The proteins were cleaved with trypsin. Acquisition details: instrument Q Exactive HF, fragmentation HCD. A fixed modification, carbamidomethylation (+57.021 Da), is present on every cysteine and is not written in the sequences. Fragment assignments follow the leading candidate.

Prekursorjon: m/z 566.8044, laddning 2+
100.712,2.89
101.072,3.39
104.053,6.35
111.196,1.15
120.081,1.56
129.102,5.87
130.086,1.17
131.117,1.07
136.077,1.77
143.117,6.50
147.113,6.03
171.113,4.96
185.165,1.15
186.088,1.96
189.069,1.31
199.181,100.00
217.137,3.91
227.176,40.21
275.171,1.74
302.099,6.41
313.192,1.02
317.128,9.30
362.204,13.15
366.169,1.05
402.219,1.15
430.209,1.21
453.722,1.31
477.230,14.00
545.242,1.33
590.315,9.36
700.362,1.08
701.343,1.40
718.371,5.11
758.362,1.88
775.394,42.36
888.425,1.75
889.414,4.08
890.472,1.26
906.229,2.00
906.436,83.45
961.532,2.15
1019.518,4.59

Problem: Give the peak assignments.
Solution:
  147.113 y1
  275.171 y2
  362.204 y3
  477.230 y4
  590.315 y5
  718.371 y6
  775.394 y7
  906.436 y8
  453.722 y8 2+
  1019.518 y9
  227.176 b2
  129.102 y1-H2O
  130.086 y1-NH3
  700.362 y6-H2O
  701.343 y6-NH3
  758.362 y7-NH3
  888.425 y8-H2O
  889.414 y8-NH3
  199.181 a2
  186.088 int. GQ
  189.069 int. MG
  317.128 int. MGQ
  430.209 int. IMGQ
  101.072 imm(Q)
  104.053 imm(M)

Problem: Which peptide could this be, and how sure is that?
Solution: LIMGQIDSQK
Conf.: 0.99